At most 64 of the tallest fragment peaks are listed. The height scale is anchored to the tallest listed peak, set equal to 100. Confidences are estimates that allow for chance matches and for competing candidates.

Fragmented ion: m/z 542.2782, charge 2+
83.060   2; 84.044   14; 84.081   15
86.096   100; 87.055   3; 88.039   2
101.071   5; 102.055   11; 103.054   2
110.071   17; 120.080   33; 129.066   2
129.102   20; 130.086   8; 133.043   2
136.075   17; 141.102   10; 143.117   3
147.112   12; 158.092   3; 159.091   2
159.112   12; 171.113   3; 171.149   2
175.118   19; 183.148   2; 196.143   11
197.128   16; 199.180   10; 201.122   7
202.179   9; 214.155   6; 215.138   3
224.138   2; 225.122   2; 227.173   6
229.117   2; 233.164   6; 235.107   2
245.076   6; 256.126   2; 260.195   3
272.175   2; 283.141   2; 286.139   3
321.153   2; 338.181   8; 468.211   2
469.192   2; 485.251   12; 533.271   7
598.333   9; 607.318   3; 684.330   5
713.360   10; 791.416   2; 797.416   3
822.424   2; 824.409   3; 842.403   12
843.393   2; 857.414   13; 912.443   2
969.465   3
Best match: QLEDIFYR
Match probability: 99%
PTMs: none
Monoisotopic mass: 1082.5397 Da
Backbone bonds with an ion: 6 of 7
Taxon: Mytilus edulis
Precursor neutral mass: 1082.542 Da
Order taken from the database: Q1-L2
Fragment matches: 84.044 [Imm-E-H2O], 86.096 [Imm-L/I], 88.039 [Imm-D], 101.071 [a1+], 102.055 [Imm-E], 120.080 [Imm-F], 136.075 [Imm-Y], 158.092 [y1-NH3+], 175.118 [y1+], 201.122 [DI-CO internal], 214.155 [a2+], 224.138 [b2-H2O+], 225.122 [b2-NH3+], 229.117 [DI internal], 245.076 [ED internal], 321.153 [y2-NH3+], 338.181 [y2+], 468.211 [b4-H2O+], 469.192 [b4-NH3+], 485.251 [y3+], 533.271 [precursor-H2O++], 598.333 [y4+], 713.360 [y5+], 842.403 [y6+]

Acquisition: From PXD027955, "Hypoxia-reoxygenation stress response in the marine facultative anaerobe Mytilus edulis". organism=Mytilus edulis. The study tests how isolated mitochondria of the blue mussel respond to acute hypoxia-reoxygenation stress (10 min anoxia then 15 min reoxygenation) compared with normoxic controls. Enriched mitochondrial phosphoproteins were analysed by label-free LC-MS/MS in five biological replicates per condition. Sample conditions: material: digestive gland mitochondria; extract: phosphoprotein enrichment; treatment: normoxic control. The digest was prepared with trypsin. What were the spectra measured on? Q Exactive.